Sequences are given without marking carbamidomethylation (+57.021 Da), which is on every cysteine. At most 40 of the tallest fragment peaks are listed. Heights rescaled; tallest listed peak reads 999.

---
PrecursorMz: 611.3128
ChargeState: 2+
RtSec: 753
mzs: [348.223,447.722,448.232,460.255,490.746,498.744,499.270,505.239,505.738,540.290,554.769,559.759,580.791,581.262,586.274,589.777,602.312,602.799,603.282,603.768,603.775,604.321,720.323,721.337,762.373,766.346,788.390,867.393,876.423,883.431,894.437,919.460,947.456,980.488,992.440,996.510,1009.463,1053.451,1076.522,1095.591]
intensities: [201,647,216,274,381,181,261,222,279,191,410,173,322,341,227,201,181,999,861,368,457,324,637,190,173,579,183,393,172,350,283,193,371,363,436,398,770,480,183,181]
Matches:
1. IVDYRDNAQK - very high, 99%
Calculated monoisotopic mass: 1220.6149 Da
Precursor error: -3.2 ppm
Backbone bonds with an ion: 6 of 9
Order not fixed by the main ion series: Y4-D6, Q9-K10
Peaks accounted for: {"parent-NH3++": 602.799, "y8": 1009.463, "y7++": 447.722, "y8-NH3": 992.440, "y9++": 554.769, "b8": 947.456, "y7": 894.437, "y8++ M+1": 505.738, "y8++": 505.239, "a8": 919.460, "parent-H2O++": 602.312, "b6": 762.373, "b7": 876.423}
Probably co-isolated: VAGETYNENAR, charge 2, m/z 612.28; its peaks: y5 603.282, y6 766.346, y7 867.393, y9 1053.451

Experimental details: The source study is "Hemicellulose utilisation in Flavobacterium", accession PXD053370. The sample was sourced from Flavobacterium sp. F52. Sample conditions: strain: DSM2064 (UW101); material: whole cells; medium: minimal A medium with glucose. The proteins were cleaved with trypsin. Acquisition was done on Orbitrap Fusion.